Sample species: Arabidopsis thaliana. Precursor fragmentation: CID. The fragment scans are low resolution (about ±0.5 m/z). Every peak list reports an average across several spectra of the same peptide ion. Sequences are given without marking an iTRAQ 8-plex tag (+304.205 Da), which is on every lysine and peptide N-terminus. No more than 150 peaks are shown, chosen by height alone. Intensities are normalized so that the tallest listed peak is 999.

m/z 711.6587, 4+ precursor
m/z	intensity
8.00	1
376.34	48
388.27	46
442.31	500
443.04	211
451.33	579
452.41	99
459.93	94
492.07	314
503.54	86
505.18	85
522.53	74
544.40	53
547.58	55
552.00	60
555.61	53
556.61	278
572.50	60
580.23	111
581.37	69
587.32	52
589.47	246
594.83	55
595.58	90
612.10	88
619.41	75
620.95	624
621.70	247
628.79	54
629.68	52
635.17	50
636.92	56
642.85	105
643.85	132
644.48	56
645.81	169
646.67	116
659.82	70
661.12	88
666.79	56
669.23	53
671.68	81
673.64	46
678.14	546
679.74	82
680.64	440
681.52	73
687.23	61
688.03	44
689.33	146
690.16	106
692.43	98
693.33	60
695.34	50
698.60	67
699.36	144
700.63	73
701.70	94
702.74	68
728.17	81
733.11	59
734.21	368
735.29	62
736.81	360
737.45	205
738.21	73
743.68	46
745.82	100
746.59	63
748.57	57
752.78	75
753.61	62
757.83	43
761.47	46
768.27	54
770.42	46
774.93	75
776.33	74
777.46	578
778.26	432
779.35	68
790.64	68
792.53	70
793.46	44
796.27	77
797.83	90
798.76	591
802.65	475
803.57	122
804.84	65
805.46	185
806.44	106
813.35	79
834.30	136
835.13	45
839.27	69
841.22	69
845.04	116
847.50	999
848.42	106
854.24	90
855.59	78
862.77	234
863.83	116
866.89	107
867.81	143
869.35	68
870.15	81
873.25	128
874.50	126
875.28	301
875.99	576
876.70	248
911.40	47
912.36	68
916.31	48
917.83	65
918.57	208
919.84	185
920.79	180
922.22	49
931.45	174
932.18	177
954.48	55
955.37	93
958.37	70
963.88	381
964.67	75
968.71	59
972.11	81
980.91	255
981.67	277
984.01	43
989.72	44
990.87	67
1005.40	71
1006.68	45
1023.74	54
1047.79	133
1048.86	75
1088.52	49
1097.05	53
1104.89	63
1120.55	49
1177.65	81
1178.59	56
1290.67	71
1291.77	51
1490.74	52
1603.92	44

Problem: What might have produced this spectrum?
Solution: AENEGLSDGLSLIEEVKK (prob. 99%)

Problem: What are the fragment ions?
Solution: 620.95 = y5^2+, 451.33 = y1, 777.46 = y8^2+ or a5, 442.31 = y2^2+, 802.65 = b13^2+, 680.64 = y13^3+ or b11-H2O^2+, 963.88 = y12^2+, 734.21 = y7^2+, 736.81 = b12-H2O^2+ or y15-H2O^3+, 492.07 = y3^2+, 556.61 = y4^2+ or y9^3+, 980.91 = b16^2+, 589.47 = b9^2+, 862.77 = y10^2+, 918.57 = b6, 805.46 = b5, 931.45 = b15^2+, 645.81 = b10^2+, 689.33 = b11^2+, 834.30 = y9^2+, 866.89 = b14^2+, 806.44 = b5 13C, 642.85 = y12^3+, 745.82 = b12^2+, 452.41 = y1 13C, 505.18 = b2, 1177.65 = b9, 972.11 = b16-H2O^2+, 619.41 = b3, 1005.40 = b7, 1290.67 = b10, 748.57 = b4, 1178.59 = b9 13C, 1490.74 = b12, 1291.77 = b10 13C, 1120.55 = b8, 376.34 = b1, 1603.92 = b13

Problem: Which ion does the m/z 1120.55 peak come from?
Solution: m/z 1120.55: b8, the first 8 residues (AENEGLSD), charge 1+.

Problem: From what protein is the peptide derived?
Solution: Thylakoid lumenal 29 kDa protein, chloroplastic (TL29, P82281), residues 149 to 166.

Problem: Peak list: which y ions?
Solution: y1, y2, y3, y5, y7, y9, y10 and y12.

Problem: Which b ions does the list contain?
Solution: b1, b2, b3, b4, b5, b6, b7, b8, b9, b10, b11, b12, b13, b14, b15 and b16.